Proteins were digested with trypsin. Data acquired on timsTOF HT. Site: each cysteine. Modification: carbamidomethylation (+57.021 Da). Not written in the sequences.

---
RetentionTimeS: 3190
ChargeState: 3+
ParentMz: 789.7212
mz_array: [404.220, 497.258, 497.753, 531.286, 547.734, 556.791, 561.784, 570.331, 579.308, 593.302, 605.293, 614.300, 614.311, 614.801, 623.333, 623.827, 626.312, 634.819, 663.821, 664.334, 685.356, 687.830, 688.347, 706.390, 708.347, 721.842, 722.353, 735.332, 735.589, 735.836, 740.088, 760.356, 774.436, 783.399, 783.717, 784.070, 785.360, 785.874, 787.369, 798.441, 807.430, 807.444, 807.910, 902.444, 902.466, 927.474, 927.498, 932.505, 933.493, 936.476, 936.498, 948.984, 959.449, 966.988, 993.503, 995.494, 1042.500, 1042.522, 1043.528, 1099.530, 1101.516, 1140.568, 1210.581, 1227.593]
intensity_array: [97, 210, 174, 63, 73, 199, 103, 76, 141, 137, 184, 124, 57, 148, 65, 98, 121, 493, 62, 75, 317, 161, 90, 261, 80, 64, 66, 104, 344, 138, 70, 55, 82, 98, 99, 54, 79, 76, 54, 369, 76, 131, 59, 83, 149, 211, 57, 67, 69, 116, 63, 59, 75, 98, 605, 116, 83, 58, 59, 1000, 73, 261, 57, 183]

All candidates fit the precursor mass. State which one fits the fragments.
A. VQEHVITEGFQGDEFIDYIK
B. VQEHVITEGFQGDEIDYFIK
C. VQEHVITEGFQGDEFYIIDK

The answer is B, VQEHVITEGFQGDEIDYFIK. The b and y ions that match come to 17 for A, 19 for B and 17 for C.

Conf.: 99%
Fragment matches: 570.331 [y4], 685.356 [y5], 798.441 [y6], 927.474 [y7], 1042.500 [y8], 1099.530 [y9], 1227.593 [y10], 614.300 [y10++], 687.830 [y11++], 593.302 [b5], 706.390 [b6], 807.430 [b7], 404.220 [b7++], 936.476 [b8], 993.503 [b9], 497.258 [b9++], 1140.568 [b10], 634.819 [b11++], 785.360 [b14++], 1210.581 [y10-NH3], 605.293 [y10-H2O++], 561.784 [b10-H2O++], 626.312 [b11-NH3++], 783.717 [precursor-H2O+++], 614.801 [y10++ 13C]